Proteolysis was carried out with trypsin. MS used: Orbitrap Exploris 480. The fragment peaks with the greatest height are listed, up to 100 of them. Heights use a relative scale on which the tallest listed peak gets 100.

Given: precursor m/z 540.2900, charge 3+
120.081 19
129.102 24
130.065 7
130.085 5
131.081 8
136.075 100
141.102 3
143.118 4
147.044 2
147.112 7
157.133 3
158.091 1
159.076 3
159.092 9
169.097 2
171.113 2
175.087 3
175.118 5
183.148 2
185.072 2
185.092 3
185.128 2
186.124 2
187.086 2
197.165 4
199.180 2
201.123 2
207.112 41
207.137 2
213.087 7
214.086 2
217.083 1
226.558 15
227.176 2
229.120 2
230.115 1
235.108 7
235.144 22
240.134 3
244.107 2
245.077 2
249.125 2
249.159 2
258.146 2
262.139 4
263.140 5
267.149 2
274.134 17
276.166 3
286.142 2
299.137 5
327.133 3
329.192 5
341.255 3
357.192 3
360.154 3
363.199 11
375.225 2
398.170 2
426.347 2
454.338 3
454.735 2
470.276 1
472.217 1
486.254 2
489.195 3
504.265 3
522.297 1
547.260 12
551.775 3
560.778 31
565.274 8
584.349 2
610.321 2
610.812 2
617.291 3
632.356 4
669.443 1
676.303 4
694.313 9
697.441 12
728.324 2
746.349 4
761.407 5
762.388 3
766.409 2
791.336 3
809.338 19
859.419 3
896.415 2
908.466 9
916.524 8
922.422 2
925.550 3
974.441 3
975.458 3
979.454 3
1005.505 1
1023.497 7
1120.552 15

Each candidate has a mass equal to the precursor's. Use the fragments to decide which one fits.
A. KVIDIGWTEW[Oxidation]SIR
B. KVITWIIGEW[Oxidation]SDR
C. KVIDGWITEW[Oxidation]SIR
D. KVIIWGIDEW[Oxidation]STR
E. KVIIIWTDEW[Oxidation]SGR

Which one? D, KVIIWGIDEW[Oxidation]STR. Per candidate, the matched b and y ions number 2 for A, 2 for B, 2 for C, 12 for D and 3 for E.

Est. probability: 90%
Interpreted peaks: {"158.091": "y1-NH3", "159.092": "immonium W", "175.118": "y1", "274.134": "y4-H2O²⁺", "276.166": "y2", "286.142": "GID internal", "341.255": "b3", "357.192": "IWG internal", "363.199": "y3", "426.347": "a4", "454.338": "b4", "470.276": "IIWG internal", "472.217": "WGID internal", "547.260": "y4-H2O", "565.274": "y4", "669.443": "a6", "676.303": "y5-H2O", "694.313": "y5", "697.441": "b6", "791.336": "y6-H2O", "809.338": "y6", "922.422": "y7", "925.550": "b8", "979.454": "y8"}